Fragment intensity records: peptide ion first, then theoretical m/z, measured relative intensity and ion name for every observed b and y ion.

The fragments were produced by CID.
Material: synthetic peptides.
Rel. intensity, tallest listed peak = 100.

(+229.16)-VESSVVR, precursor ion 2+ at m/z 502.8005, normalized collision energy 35
[175.119,49] [y1]
[230.648,33] [y4(2+)]
[274.187,6] [y2]
[329.239,15] [b1]
[373.256,8] [y3]
[458.281,54] [b2]
[460.288,62] [y4]
[545.313,5] [b3]
[547.320,50] [y5]
[632.345,27] [b4]
[676.362,36] [y6]
[731.414,100] [b5]
[830.482,85] [b6]

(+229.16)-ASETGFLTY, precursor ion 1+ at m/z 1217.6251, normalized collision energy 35
[388.239,3] [b2]
[517.282,16] [b3]
[600.303,1] [y5]
[618.330,15] [b4]
[675.351,29] [b5]
[822.419,92] [b6]
[917.425,4] [y8]
[935.504,100] [b7]
[1036.551,73] [b8]

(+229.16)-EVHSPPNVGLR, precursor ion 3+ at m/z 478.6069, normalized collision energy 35
[175.119,2] [y1]
[298.174,16] [b3(2+)]
[328.198,7] [y6(2+)]
[341.690,26] [b4(2+)]
[345.224,2] [y3]
[359.213,9] [b1]
[376.724,100] [y7(2+)]
[390.216,5] [b5(2+)]
[420.240,11] [y8(2+)]
[444.293,2] [y4]
[458.281,7] [b2]
[538.304,3] [y10(2+)]
[558.336,3] [y5]
[573.809,1] [b9(2+)]
[595.340,16] [b3]
[630.351,3] [b10(2+)]
[655.389,23] [y6]
[682.372,32] [b4]
[752.441,21] [y7]
[839.473,5] [y8]

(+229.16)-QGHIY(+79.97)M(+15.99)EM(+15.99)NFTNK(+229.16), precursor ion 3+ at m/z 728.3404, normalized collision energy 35
[276.658,3] [b3(2+)]
[333.200,1] [b4(2+)]
[358.229,4] [b1]
[376.276,23] [y1]
[415.250,3] [b2]
[454.715,18] [b5(2+)]
[490.319,44] [y2]
[500.260,3] [y6(2+)]
[528.233,11] [b6(2+)]
[552.309,17] [b3]
[564.781,2] [y7(2+)]
[591.366,99] [y3]
[592.754,49] [b7(2+)]
[638.299,5] [y8(2+)]
[665.393,28] [b4]
[666.272,60] [b8(2+)]
[738.435,29] [y4]
[759.814,3] [y9(2+)]
[796.827,100] [b10(2+)]
[816.356,5] [y10(2+)]
[847.351,8] [b11(2+)]
[852.478,32] [y5]
[904.373,17] [b12(2+)]
[908.423,14] [b5]
[913.396,3] [y12(2+)]
[999.513,8] [y6]
[1055.458,6] [b6]
[1128.556,3] [y7]
[1184.501,7] [b7]
[1275.591,1] [y8]
[1331.536,2] [b8]

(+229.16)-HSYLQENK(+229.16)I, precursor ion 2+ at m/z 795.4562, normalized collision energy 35
[367.229,25] [b1]
[454.261,13] [b2]
[489.360,12] [y2]
[551.280,3] [b7(2+)]
[603.403,24] [y3]
[612.345,3] [y8(2+)]
[617.324,16] [b3]
[730.409,100] [b4]
[732.445,27] [y4]
[858.467,10] [b5]
[860.504,21] [y5]
[973.588,20] [y6]
[987.510,15] [b6]
[1101.553,10] [b7]
[1136.651,19] [y7]
[1223.683,41] [y8]

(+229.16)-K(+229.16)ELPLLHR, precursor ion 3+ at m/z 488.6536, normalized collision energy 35
[175.119,25] [y1]
[269.677,1] [y4(2+)]
[294.218,6] [b1(2+)]
[312.178,8] [y2]
[318.203,3] [y5(2+)]
[358.739,94] [b2(2+)]
[374.745,2] [y6(2+)]
[415.281,58] [b3(2+)]
[425.262,6] [y3]
[439.266,1] [y7(2+)]
[463.807,8] [b4(2+)]
[520.349,34] [b5(2+)]
[538.346,5] [y4]
[576.891,100] [b6(2+)]
[587.428,4] [b1]
[635.399,47] [y5]
[645.421,41] [b7(2+)]
[716.471,4] [b2]
[748.483,13] [y6]
[829.555,5] [b3]
[877.525,4] [y7]
[1039.692,2] [b5]
[1152.776,12] [b6]

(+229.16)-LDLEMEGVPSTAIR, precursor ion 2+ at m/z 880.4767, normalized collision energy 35
[288.203,1] [y2]
[343.254,18] [b1]
[359.240,2] [y3]
[458.281,95] [b2]
[460.288,4] [y4]
[547.320,3] [y5]
[571.365,20] [b3]
[644.373,83] [y6]
[700.408,61] [b4]
[709.353,2] [y13(2+)]
[743.441,8] [y7]
[800.462,79] [y8]
[831.448,28] [b5]
[929.505,24] [y9]
[960.491,56] [b6]
[1017.512,48] [b7]
[1060.546,51] [y10]
[1116.581,100] [b8]
[1189.588,26] [y11]
[1213.634,1] [b9]
[1300.666,3] [b10]
[1302.672,67] [y12]
[1401.713,4] [b11]
[1417.699,30] [y13]
[1472.750,5] [b12]
[1585.834,12] [b13]

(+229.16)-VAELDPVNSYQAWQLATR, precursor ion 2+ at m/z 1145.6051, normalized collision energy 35
[329.239,3] [b1]
[400.276,7] [b2]
[460.288,2] [y4]
[529.318,23] [b3]
[568.796,2] [y9(2+)]
[588.346,3] [y5]
[612.312,2] [y10(2+)]
[642.402,11] [b4]
[718.868,2] [y12(2+)]
[757.429,100] [b5]
[767.394,1] [y13(2+)]
[774.426,5] [y6]
[845.463,5] [y7]
[881.450,1] [y15(2+)]
[945.971,2] [y16(2+)]
[953.551,6] [b7]
[973.521,5] [y8]
[981.489,2] [y17(2+)]
[1067.593,11] [b8]
[1136.585,20] [y9]
[1223.617,4] [y10]
[1317.689,2] [b10]
[1337.660,7] [y11]
[1436.728,2] [y12]
[1445.747,6] [b11]
[1516.785,12] [b12]
[1533.781,80] [y13]
[1648.808,9] [y14]
[1702.864,3] [b13]
[1761.892,3] [y15]
[1830.922,3] [b14]
[1890.934,4] [y16]
[1961.972,6] [y17]

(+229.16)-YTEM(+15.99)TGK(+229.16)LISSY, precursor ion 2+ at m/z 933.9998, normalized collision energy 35
[393.234,11] [b1]
[494.281,7] [b2]
[623.324,21] [b3]
[643.347,19] [b7(2+)]
[687.363,1] [y10(2+)]
[699.889,46] [b8(2+)]
[756.431,100] [b9(2+)]
[770.359,4] [b4]
[799.947,41] [b10(2+)]
[843.463,35] [b11(2+)]
[871.407,7] [b5]
[939.571,2] [y6]
[996.593,14] [y7]
[1097.640,10] [y8]
[1244.676,10] [y9]
[1285.686,3] [b7]
[1373.718,3] [y10]
[1398.770,1] [b8]
[1474.766,7] [y11]
[1511.854,1] [b9]

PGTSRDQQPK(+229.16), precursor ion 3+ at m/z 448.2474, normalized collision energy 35
[155.081,4] [b2]
[188.642,1] [y1(2+)]
[237.168,18] [y2(2+)]
[301.197,2] [y3(2+)]
[307.648,12] [b6(2+)]
[365.226,5] [y4(2+)]
[371.678,7] [b7(2+)]
[376.276,14] [y1]
[422.740,5] [y5(2+)]
[435.707,69] [b8(2+)]
[473.328,100] [y2]
[484.233,4] [b9(2+)]
[499.262,4] [b5]
[500.790,6] [y6(2+)]
[544.307,15] [y7(2+)]
[594.830,52] [y8(2+)]
[601.387,3] [y3]
[614.289,28] [b6]
[623.341,95] [y9(2+)]
[729.446,3] [y4]
[742.348,3] [b7]
[870.406,6] [b8]

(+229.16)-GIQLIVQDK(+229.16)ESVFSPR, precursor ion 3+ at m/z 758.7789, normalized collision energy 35
[272.172,3] [y2]
[287.192,3] [b1]
[359.204,3] [y3]
[400.276,6] [b2]
[506.272,4] [y4]
[528.334,13] [b3]
[589.840,100] [y8(2+)]
[605.341,3] [y5]
[641.418,30] [b4]
[647.354,5] [y9(2+)]
[692.373,15] [y6]
[711.383,5] [y10(2+)]
[727.461,8] [b9(2+)]
[791.982,22] [b10(2+)]
[817.459,8] [y12(2+)]
[821.415,8] [y7]
[835.498,13] [b11(2+)]
[853.571,11] [b6]
[874.001,9] [y13(2+)]
[885.032,18] [b12(2+)]
[938.031,12] [y14(2+)]
[958.567,20] [b13(2+)]
[981.629,5] [b7]
[994.573,6] [y15(2+)]
[1002.083,20] [b14(2+)]
[1050.609,18] [b15(2+)]
[1096.656,36] [b8]
[1178.673,4] [y8]
[1293.700,2] [y9]
[1421.759,2] [y10]
[1520.827,3] [y11]

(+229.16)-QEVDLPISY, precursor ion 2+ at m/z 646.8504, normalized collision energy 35
[269.113,16] [y2]
[479.250,67] [y4]
[586.340,4] [b3]
[592.334,3] [y5]
[701.367,4] [b4]
[707.361,2] [y6]
[814.451,100] [b5]
[1024.588,30] [b7]
[1111.620,2] [b8]

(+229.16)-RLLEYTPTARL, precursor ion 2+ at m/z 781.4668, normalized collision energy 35
[359.240,1] [y3]
[386.271,10] [b1]
[499.355,3] [b2]
[503.300,2] [b6(2+)]
[557.341,6] [y5]
[588.835,3] [y10(2+)]
[602.350,7] [b8(2+)]
[612.439,6] [b3]
[637.869,5] [b9(2+)]
[658.388,6] [y6]
[715.919,100] [b10(2+)]
[741.482,34] [b4]
[821.452,32] [y7]
[904.545,4] [b5]
[950.494,5] [y8]
[1005.593,8] [b6]
[1063.578,10] [y9]
[1176.662,20] [y10]
[1203.693,2] [b8]
[1274.731,5] [b9]